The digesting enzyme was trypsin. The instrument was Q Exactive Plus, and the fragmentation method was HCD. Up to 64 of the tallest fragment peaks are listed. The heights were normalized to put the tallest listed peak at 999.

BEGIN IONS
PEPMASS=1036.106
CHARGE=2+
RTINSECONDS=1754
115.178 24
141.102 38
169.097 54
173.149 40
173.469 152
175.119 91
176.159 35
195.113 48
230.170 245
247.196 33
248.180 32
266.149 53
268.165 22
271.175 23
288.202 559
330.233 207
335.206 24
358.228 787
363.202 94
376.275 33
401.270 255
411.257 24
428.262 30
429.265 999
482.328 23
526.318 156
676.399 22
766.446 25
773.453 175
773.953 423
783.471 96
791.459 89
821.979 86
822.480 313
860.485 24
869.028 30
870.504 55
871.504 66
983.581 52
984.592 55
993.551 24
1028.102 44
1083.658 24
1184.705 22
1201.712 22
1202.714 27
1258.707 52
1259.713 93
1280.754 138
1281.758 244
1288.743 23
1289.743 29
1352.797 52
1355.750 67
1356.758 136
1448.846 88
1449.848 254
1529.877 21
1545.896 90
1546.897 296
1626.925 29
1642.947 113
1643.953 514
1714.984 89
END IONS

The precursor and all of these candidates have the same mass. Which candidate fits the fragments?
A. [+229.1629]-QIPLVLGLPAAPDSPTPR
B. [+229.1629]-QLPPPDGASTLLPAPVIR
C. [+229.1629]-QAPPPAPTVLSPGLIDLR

C, peptide [+229.1629]-QAPPPAPTVLSPGLIDLR. Matched b and y fragment ions: 2 for A, 3 for B and 18 for C.

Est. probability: 99%
Ion assignments: [(175.119, "y1"), (288.202, "y2"), (783.471, "y7"), (870.504, "y8"), (983.581, "y9"), (1280.754, "y12"), (676.399, "y13^2"), (1448.846, "y14"), (1545.896, "y15"), (773.453, "y15^2"), (1642.947, "y16"), (821.979, "y16^2"), (358.228, "b1"), (429.265, "b2"), (526.318, "b3"), (791.459, "b6"), (1201.712, "b10"), (1288.743, "b11"), (271.175, "y2-NH3"), (766.446, "y7-NH3"), (411.257, "b2-H2O"), (330.233, "a1"), (401.270, "a2"), (141.102, "internal-AP-CO"), (169.097, "internal-AP"), (195.113, "internal-PP"), (266.149, "internal-APP"), (268.165, "internal-PGL"), (363.202, "internal-APPP"), (230.170, "whole tag"), (984.592, "y9+i"), (1202.714, "b10+i"), (1289.743, "b11+i")]